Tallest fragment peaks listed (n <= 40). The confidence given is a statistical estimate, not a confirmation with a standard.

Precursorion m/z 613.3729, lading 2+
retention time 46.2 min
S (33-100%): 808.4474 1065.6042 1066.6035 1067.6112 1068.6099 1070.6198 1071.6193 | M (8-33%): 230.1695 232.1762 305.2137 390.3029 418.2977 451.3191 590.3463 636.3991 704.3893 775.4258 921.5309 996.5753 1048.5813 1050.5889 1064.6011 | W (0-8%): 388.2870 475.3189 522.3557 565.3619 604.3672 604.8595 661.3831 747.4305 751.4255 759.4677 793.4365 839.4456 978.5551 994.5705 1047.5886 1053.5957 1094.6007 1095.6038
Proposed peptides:
#1 [TMTpro]-LGGEGGK[TMTpro] (confidence 0.95)
Modified residues: a TMTpro tag on the N-terminus and a TMTpro tag on K7; Precursor mass error: -0.9 ppm; Share of listed intensity explained: 21%; Source protein: GTP-binding protein 10 (GTPBP10, A4D1E9); Species: Homo sapiens; Neutral mass: 1224.731 Da; Stretches of unproven order: G3-E4
Interpreted peaks:
  305.2137 whole tag
  390.3029 a1
  418.2977 b1
  451.3191 y1
  475.3189 b2
  565.3619 y3
  604.3672 precursor-H2O++
  604.8595 precursor-NH3++
  661.3831 b4
  747.4305 a6
  751.4255 y5
  775.4258 b6
  808.4474 y6

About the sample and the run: Sampled organism(s): Homo sapiens. Recorded for this sample: strain: GSC456; material: glioblastoma stem cells; health: glioblastoma; fraction: 04. Protein cleavage by trypsin. Fragmentation by HCD; spectra measured on Orbitrap Fusion Lumos.